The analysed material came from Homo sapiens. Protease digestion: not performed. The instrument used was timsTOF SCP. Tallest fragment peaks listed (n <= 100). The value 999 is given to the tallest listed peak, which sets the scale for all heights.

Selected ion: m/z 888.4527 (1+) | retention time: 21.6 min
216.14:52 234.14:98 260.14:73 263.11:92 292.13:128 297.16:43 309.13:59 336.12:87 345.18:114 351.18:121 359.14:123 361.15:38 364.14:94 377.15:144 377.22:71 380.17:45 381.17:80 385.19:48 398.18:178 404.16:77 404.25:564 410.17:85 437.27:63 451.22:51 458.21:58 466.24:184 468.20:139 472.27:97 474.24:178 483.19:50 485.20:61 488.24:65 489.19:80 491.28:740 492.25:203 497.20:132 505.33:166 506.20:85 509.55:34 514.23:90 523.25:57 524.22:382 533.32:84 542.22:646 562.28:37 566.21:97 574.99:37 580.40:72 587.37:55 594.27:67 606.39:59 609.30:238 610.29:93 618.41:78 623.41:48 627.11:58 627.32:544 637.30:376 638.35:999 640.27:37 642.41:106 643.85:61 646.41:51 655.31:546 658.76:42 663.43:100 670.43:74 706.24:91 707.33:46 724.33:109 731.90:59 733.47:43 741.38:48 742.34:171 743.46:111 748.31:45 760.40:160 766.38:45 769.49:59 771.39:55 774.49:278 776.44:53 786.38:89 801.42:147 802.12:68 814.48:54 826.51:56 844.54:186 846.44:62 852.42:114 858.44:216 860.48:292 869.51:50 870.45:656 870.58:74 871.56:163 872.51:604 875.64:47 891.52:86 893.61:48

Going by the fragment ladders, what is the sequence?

The neutral mass calculated from the precursor m/z 888.4527 and charge 1+ is 887.445 Da.

y ladder as read from the C-terminus, with water plus a proton (19.018) as the base:
y2 234.14: +215.12 = possibly K + S
y4 404.25: +170.11 = possibly A + V, or G + L/I
y5 491.28: +87.03 = S
y6 638.35: +147.07 = F
y7 801.42: +163.07 = Y
Subtract the last y ion from the whole peptide (MH+): 87.03 = S

b ions: N-terminus first, starting mass one proton (1.007):
b(n) 398.18: +397.17 = a gap that this step does not resolve
b(n) 485.20: +87.02 = S
b(n) 542.22: +57.02 = G
b(n) 655.31: +113.09 = L/I
b(n) 742.34: +87.03 = S
Step from the final b ion to the whole peptide (MH+ - H2O): 128.10 = K

We match the spectrum to SYFSGLSK, calculated mass 887.439 Da. The steps do not tell L from I, so the letters chosen there are not shown by the ladders.

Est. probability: 0.99
Assignments: y2+ 234.14 | y4+ 404.25 | y5+ 491.28 | y6+ 638.35 | y7+ 801.42 | b3+ 398.18 | b4+ 485.20 | b5+ 542.22 | b6+ 655.31 | b7+ 742.34 | y2-H2O+ 216.14 | b5-H2O+ 524.22 | b6-H2O+ 637.30 | b7-H2O+ 724.33 | a5+ 514.23 | a6+ 627.32 | parent-H2O+ 870.45 | int FSG 292.13 | int SGLS 345.18